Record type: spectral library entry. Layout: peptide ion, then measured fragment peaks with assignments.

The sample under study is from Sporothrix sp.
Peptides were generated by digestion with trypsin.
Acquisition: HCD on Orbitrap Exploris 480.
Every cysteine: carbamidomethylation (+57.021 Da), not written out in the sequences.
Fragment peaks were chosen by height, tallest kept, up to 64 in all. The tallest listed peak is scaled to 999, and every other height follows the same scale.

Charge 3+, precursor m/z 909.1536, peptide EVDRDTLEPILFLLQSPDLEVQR
120.081[736] "imm. F" / 129.102[176] / 136.076[162] / 147.113[154] / 175.119[317] "y1" / 183.149[365] "PI-CO internal" / 211.144[246] "PI internal" / 233.165[169] "LF-CO internal"
258.090[209] / 258.144[168] / 261.160[195] "LF internal" / 323.134[256] / 324.228[164] "PIL internal" / 342.181[154] / 357.162[221] / 387.204[255]
394.172[385] / 405.215[260] / 412.180[194] / 451.193[185] / 455.273[196] / 469.204[917] / 489.278[276] / 518.301[249]
528.254[393] "b9^2" / 540.280[166] / 559.330[167] / 568.272[416] / 583.326[182] / 584.796[268] "b10^2" / 589.339[144] / 639.309[215]
641.338[444] "b11^2" / 644.373[270] "y5" / 714.874[228] "b12^2" / 803.412[278] / 810.417[214] / 829.405[167] "b7" / 836.464[188] / 856.452[865] "y7"
881.498[137] / 890.444[151] / 937.518[153] / 943.486[820] "y8" / 957.472[196] / 958.450[738] "b8" / 994.532[921] / 1044.498[258]
1053.535[152] "y9-H2O" / 1054.522[223] "y9-NH3" / 1071.544[668] "y9" / 1150.591[368] / 1168.585[535] "b10" / 1180.610[786] / 1184.633[424] "y10" / 1230.575[179]
1249.663[288] / 1251.649[999] / 1281.670[433] "b11" / 1301.627[159] / 1407.746[220] / 1428.744[224] "b12" / 1429.739[233] "b12 iso1" / 1541.821[147] "b13"
Confidence: 0.99

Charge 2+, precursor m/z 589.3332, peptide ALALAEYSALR
120.081[526] / 129.102[314] / 130.087[82] / 136.076[366] "imm. Y" / 143.118[75] / 147.113[170] / 155.082[65] / 157.134[434] "a2"
158.093[51] "y1-NH3" / 159.092[117] / 169.134[182] / 171.077[57] / 173.129[53] / 175.119[315] "y1" / 183.113[46] / 183.149[136]
185.129[436] "b2" / 185.164[120] / 186.128[74] / 187.109[50] / 187.144[999] / 197.129[185] / 199.109[60] / 199.180[84]
201.124[119] / 211.144[170] / 212.104[58] / 213.087[82] / 213.161[50] / 215.139[331] / 226.120[66] / 226.500[51]
227.104[94] / 229.120[72] / 229.155[316] / 230.115[59] / 233.129[52] / 243.136[51] / 244.130[121] / 244.167[70]
245.128[64] / 249.162[53] / 256.166[315] "b3" / 324.228[48] / 326.171[77] / 344.182[122] / 434.220[69] / 446.271[59] "y4"
475.255[52] / 533.291[122] / 547.278[60] / 609.338[138] "y5" / 646.382[88] / 647.371[53] / 717.413[155] / 738.380[207] "y6"
809.416[413] "y7" / 832.434[184] / 922.500[184] "y8" / 923.490[84] / 961.479[310] / 964.506[46] / 966.481[53] / 993.535[245] "y9"
Confidence: 0.99